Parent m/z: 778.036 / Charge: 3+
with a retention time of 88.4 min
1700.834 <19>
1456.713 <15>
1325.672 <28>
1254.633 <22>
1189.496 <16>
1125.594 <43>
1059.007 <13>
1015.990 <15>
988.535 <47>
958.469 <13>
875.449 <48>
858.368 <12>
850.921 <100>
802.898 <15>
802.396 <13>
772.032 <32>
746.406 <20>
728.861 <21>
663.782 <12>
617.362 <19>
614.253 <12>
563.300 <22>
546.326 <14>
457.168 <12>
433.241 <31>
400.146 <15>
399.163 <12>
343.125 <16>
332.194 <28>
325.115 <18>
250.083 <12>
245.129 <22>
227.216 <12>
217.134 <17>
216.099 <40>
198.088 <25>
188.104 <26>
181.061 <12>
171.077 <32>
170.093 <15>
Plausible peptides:
* QSSGGGGTPFMAEHLEEALTGGAK	high
Modifications: none; Cleavages seen: 15 of 23; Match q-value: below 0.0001; Organism: Danio rerio; Observed mass: 2331.086 Da; Order not shown by the fragments: Q1-S2, S3-G5, G6-T8, G21-K24
Ion assignments:
| m/z | ion |
|---|---|
| 188.104 | a2 |
| 198.088 | b2-H2O |
| 216.099 | b2 |
| 217.134 | int. PF-CO |
| 245.129 | int. PF |
| 332.194 | y4 |
| 343.125 | b4-NH3 |
| 399.163 | b5-H2O |
| 400.146 | b5-NH3 |
| 433.241 | y5 |
| 457.168 | b6-NH3 |
| 546.326 | y6 |
| 563.300 | y11²⁺ |
| 614.253 | b8-H2O |
| 617.362 | y7 |
| 663.782 | b14-H2O²⁺ |
| 728.861 | y14²⁺ |
| 746.406 | y8 |
| 772.032 | precursor-H2O³⁺ |
| 802.396 | y15²⁺ |
| 802.898 | y15²⁺ M+1 |
| 850.921 | y16²⁺ |
| 858.368 | b17²⁺ |
| 875.449 | y9 |
| 958.469 | y19²⁺ |
| 988.535 | y10 |
| 1059.007 | y22²⁺ |
| 1125.594 | y11 |
| 1189.496 | b13-H2O |
| 1254.633 | y12 |
| 1325.672 | y13 |
| 1456.713 | y14 |
| 1700.834 | y16 |

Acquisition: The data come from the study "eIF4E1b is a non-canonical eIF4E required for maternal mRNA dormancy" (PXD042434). Source species: Danio rerio. Digestion was done with trypsin. Fragmentation mode: HCD.